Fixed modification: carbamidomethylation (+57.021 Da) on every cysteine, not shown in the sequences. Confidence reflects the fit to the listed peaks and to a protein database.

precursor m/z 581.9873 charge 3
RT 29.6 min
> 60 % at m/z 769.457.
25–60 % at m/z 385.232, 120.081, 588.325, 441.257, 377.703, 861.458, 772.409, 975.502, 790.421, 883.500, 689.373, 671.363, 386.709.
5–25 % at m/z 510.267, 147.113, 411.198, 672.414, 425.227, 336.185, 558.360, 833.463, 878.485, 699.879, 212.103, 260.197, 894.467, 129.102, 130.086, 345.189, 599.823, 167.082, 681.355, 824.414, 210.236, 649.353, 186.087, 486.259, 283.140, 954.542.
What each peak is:
mz,ion
147.113,y1 +K
260.197,y2 +I
558.360,y5 +AQV
769.457,y7 +PN
385.232,y7^2
883.500,y8 +N
954.542,y9 +A
441.257,b4
588.325,b5 +F
689.373,b6 +T
345.189,b6^2
790.421,b7 +T
861.458,b8 +A
975.502,b9 +N
129.102,y1-18
130.086,y1-17
120.081,b2-17^2
671.363,b6-18
336.185,b6-18^2
772.409,b7-18
386.709,b7-18^2
833.463,a8
186.087,int. NA
212.103,int. NP
283.140,int. ANP
411.198,int. PNAQ
510.267,int. PNAQV
Candidates:
  RVNAFTTANPNAQVIK	99%
Molecular formula: C76H126N24O23 | Calculated mass: 1742.9428 Da | Mass error: -1.5 ppm | Intensity explained: 81% | Backbone bonds with an ion: 9 of 15 | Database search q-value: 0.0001 | Protein: LL-diaminopimelate aminotransferase (dapL, Q55828) | Location: 23-38 | Neutral mass: 1742.940 Da | Order taken from the database: R1-A4, P10-N11, A12-V14

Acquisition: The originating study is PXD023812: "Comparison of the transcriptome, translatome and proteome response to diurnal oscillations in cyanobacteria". Sample species: Synechocystis sp. PCC 6803 substr. GT-I. The sample: strain: PCC 6803 substrain GT-I; material: cells; medium: BG-11; setting: turbidostat photobioreactor, artificial day-night light regime, 7% CO2. The proteins had been digested by trypsin. Mass spectrometer Q Exactive HF, fragmentation HCD.